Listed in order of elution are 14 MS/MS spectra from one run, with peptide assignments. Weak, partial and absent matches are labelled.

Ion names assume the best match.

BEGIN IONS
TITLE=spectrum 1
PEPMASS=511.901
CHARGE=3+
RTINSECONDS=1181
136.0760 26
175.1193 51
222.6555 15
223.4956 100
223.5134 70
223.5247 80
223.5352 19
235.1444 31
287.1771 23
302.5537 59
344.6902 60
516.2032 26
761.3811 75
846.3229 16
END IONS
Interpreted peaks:
m/z 175.1193: y1
m/z 222.6555: y3²⁺
m/z 287.1771: y4²⁺
m/z 344.6902: y5²⁺
m/z 516.2032: b4
m/z 846.3229: b7
Ranked matches:
1. RDEDTNDDELRR: strong, 90%

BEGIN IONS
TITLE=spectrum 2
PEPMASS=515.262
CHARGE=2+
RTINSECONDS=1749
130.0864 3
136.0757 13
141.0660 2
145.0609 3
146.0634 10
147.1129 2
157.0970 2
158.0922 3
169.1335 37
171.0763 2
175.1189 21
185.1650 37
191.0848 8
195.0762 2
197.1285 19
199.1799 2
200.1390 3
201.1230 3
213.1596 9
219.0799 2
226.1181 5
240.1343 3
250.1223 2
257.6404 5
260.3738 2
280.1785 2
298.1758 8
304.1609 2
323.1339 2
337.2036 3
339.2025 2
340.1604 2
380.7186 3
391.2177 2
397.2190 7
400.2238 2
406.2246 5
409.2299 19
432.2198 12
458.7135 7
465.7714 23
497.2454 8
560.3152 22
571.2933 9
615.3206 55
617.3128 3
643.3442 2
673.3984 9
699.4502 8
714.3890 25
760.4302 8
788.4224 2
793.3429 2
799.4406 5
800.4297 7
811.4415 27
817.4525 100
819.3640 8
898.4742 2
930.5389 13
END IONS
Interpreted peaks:
m/z 175.1189: y1
m/z 257.6404: y4²⁺
m/z 615.3206: y5
m/z 714.3890: y6
m/z 811.4415: y7
m/z 406.2246: y7²⁺
m/z 898.4742: y8
m/z 219.0799: b2
m/z 158.0922: y1-NH3
m/z 497.2454: y4-NH3
m/z 397.2190: y7-H2O²⁺
m/z 191.0848: a2
m/z 298.1758: internal PVT
m/z 340.1604: internal PQN
Ranked matches:
1. MSPVTPQNR: strong, 95%

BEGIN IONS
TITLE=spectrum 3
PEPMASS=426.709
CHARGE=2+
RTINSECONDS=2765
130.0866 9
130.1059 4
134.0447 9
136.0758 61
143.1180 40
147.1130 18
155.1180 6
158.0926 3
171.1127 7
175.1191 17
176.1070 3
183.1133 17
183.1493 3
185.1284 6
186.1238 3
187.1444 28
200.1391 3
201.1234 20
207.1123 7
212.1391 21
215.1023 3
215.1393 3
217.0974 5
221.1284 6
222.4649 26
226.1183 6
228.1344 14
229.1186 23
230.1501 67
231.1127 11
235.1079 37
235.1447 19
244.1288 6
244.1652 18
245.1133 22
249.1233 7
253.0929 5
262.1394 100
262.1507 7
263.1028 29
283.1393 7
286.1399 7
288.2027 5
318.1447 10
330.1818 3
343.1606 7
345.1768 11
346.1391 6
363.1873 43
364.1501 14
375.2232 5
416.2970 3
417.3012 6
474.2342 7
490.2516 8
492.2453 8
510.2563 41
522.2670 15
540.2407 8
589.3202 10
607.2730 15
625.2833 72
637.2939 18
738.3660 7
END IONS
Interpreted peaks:
m/z 147.1130: y1
m/z 510.2563: y4
m/z 625.2833: y5
m/z 738.3660: y6
m/z 228.1344: b2
m/z 343.1606: b3
m/z 130.0866: y1-NH3
m/z 492.2453: y4-H2O
m/z 607.2730: y5-H2O
m/z 200.1391: a2
m/z 346.1391: internal EAY-H2O
m/z 364.1501: internal EAY
m/z 136.0758: imm(Y)
Ranked matches:
1. NLDEAYK: weak, 40%

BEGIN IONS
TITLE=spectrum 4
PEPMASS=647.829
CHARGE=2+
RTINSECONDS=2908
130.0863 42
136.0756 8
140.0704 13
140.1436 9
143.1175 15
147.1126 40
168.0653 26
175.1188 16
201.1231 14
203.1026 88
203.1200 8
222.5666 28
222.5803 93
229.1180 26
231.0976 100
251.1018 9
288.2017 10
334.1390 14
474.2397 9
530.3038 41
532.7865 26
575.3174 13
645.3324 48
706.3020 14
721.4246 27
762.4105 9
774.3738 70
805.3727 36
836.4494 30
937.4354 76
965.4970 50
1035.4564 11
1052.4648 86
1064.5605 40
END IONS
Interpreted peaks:
m/z 147.1126: y1
m/z 721.4246: y6
m/z 836.4494: y7
m/z 965.4970: y8
m/z 1064.5605: y9
m/z 532.7865: y9²⁺
m/z 231.0976: b2
m/z 1035.4564: b9
m/z 130.0863: y1-NH3
m/z 575.3174: y5-H2O
m/z 474.2397: y8-H2O²⁺
m/z 203.1026: a2
m/z 201.1231: internal EV-CO
m/z 229.1180: internal EV
m/z 334.1390: internal FDA
Ranked matches:
1. TEVEDKFDAIK: strong, 95%

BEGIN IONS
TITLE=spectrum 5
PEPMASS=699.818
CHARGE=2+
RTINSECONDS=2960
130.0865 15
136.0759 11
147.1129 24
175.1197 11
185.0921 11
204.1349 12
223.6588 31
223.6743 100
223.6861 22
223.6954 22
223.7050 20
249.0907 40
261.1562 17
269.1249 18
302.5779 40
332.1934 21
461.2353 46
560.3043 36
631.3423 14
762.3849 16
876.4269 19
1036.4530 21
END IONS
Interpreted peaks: none
Ranked matches: no confident match

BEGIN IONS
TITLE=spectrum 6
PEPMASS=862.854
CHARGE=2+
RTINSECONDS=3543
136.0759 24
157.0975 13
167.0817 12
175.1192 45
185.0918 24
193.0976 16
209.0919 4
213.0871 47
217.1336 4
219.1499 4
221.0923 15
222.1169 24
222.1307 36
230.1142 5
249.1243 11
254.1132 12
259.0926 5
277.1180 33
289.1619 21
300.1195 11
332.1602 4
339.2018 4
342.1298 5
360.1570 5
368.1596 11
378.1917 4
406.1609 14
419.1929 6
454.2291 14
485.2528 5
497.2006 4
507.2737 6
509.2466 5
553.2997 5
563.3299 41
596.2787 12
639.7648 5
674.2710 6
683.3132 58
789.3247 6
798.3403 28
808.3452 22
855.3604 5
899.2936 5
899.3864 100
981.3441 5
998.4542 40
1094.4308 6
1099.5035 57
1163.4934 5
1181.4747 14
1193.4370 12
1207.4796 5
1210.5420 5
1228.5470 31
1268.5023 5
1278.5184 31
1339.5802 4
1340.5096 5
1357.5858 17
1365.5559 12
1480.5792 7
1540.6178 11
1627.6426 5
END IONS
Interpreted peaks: none
Ranked matches: no reliable match
Seems to contain ions of: GYFEETVTDSSGNYR [z=2] - y1 175.1192, b2 221.0923, b3 368.1596, b4 497.2006, y4 509.2466, y5 596.2787, y6 683.3132, y7 798.3403, y8 899.3864, y9 998.4542, y10 1099.5035, y11 1228.5470, y12 1357.5858

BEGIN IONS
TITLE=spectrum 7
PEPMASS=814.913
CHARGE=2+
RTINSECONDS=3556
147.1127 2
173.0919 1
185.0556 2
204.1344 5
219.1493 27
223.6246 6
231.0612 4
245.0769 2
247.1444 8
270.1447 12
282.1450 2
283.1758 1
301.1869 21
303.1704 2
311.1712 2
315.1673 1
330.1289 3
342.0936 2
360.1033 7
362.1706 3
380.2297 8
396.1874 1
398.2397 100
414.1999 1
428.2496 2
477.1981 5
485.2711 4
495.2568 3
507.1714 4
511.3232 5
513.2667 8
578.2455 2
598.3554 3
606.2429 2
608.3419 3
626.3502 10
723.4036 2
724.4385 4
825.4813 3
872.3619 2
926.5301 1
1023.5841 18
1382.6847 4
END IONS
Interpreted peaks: none
Ranked matches: unidentified

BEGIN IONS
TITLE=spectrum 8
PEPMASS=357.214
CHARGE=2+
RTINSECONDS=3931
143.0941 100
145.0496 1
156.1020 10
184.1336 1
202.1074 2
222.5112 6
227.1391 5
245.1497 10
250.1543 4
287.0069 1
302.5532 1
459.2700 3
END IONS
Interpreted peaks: none
Ranked matches: unknown

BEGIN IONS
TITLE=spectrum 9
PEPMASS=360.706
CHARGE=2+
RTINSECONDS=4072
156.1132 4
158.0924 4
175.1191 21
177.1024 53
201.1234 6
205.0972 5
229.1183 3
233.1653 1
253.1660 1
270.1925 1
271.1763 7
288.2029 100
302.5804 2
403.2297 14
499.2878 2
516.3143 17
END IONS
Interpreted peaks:
m/z 403.2297: y4
m/z 516.3143: y5
m/z 205.0972: b2
m/z 201.1234: y2-NH3
m/z 499.2878: y5-NH3
m/z 177.1024: a2
Ranked matches:
1. GFLANAK: weak, 55%

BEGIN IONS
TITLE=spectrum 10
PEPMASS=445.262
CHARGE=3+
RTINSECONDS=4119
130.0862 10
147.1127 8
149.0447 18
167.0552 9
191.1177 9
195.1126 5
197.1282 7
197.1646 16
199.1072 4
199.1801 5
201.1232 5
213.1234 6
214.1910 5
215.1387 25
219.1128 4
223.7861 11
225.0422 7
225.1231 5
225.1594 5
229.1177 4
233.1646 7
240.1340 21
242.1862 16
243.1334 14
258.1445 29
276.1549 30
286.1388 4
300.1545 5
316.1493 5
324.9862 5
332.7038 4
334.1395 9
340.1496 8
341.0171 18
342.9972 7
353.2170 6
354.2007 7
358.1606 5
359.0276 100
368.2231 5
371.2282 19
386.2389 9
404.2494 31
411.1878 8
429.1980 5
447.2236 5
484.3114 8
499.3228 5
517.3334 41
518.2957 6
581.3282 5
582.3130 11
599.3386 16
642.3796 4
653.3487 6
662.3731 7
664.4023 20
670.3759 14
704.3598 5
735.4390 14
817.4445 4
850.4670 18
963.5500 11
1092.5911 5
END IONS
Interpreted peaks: none
Ranked matches: unknown

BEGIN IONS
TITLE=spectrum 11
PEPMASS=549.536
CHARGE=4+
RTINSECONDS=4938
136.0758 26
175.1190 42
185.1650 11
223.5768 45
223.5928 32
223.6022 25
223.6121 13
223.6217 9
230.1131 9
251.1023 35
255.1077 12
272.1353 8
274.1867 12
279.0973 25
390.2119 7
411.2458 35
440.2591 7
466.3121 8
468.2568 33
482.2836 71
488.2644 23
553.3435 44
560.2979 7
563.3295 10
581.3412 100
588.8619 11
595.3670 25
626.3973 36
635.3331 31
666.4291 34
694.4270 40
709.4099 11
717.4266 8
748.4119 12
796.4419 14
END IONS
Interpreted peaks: none
Ranked matches: none found

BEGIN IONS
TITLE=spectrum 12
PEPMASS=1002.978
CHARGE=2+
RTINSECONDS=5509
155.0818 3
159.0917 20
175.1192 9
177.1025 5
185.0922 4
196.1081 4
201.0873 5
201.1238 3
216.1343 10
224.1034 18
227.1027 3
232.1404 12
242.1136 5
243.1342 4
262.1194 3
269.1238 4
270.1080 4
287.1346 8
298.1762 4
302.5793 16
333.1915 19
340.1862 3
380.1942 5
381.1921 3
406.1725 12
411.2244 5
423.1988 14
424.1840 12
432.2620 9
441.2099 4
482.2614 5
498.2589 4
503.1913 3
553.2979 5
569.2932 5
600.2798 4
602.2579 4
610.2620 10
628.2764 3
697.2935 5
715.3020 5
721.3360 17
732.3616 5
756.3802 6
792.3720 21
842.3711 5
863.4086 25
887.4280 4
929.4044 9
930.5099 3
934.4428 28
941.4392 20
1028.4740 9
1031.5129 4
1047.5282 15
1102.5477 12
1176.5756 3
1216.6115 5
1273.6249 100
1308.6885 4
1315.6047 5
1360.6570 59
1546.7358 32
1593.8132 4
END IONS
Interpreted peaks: none
Ranked matches: unknown

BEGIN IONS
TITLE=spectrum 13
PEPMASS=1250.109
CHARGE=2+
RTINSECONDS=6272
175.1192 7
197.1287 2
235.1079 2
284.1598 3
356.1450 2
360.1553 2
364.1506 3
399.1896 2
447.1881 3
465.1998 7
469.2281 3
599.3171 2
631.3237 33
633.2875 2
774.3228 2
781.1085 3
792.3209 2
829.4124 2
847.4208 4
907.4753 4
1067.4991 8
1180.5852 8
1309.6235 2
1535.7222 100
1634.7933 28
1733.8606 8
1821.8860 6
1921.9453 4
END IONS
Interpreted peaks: none
Ranked matches: unknown

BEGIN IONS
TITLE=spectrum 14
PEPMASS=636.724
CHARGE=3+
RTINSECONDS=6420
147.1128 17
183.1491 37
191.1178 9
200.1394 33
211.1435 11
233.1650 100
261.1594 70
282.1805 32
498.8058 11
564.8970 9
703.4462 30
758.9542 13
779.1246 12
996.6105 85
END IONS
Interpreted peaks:
m/z 147.1128: y1
m/z 996.6105: y9
m/z 498.8058: y9²⁺
m/z 703.4462: y13²⁺
m/z 261.1594: b2
m/z 200.1394: y2-H2O
m/z 758.9542: y14-H2O²⁺
m/z 233.1650: a2
m/z 183.1491: internal PL-CO
m/z 211.1435: internal PL
m/z 282.1805: internal PLA
Ranked matches:
1. FLIEPLAKPQLVDLLAK: strong, 90%

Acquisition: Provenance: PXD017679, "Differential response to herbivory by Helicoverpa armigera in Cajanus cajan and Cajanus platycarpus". Sample: Cajanus cajan. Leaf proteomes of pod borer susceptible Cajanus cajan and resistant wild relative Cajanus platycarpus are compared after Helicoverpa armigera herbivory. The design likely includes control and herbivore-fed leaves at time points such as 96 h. The sample: material: leaf. The protease here was trypsin. The data come from Q Exactive HF.